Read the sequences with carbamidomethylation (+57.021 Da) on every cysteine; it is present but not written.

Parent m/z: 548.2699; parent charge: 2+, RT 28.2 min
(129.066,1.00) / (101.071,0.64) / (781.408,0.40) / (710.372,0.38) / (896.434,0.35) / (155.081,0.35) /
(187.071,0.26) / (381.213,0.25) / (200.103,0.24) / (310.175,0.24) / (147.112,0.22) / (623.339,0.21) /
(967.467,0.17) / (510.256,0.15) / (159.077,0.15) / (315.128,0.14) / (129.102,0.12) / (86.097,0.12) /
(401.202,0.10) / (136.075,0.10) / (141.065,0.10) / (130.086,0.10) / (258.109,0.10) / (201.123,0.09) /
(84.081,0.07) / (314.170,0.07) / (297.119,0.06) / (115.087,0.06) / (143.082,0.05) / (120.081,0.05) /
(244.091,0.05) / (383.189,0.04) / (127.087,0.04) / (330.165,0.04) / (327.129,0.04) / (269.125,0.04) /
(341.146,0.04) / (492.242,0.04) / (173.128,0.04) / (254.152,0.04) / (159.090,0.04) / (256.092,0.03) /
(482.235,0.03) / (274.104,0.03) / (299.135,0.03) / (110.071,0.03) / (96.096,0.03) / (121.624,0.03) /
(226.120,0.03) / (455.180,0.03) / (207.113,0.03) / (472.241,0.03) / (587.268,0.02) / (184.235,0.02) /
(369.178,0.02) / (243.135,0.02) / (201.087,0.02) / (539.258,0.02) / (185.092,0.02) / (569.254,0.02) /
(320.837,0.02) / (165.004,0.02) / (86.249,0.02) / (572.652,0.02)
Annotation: y(1) (147.112), y(2) (310.175), y(3) (381.213), y(4) (510.256), y(5) (623.339), y(6) (710.372), y(7) (781.408), y(8) (896.434), y(9) (967.467), b(2) (129.066), b(3) (200.103), b(4) (315.128), y(1)-H2O (129.102), y(1)-NH3 (130.086), y(4)-H2O (492.242), b(4)-H2O (297.119), a(2) (101.071), p-H2O^2+ (539.258), int AA-CO (115.087), int AS-H2O (141.065), int AA (143.082), int AS (159.077), int SL-CO (173.128), int AD (187.071), int EA (201.087), int SL (201.123), int LE (243.135), int DAS-H2O (256.092), int AAD (258.109), int DAS (274.104), int LEA (314.170), int SLE (330.165), int ASLE (401.202), K-NH3 immonium (84.081), L/I immonium (86.097), Y immonium (136.075)
Peptide call: GAADASLEAYK (high)
Modifications: none; Elemental formula: C47H74N12O18; Calculated mass: 1094.5244 Da; Matched intensity: 84%; Protein match: 14-3-3 domain-containing protein (ASPBRDRAFT_123840, A0A1L9UM95); Organism: Aspergillus brasiliensis

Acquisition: Origin (species): Aspergillus brasiliensis CBS 101740. Cleavage enzyme: trypsin. MS/MS acquired on Q Exactive HF.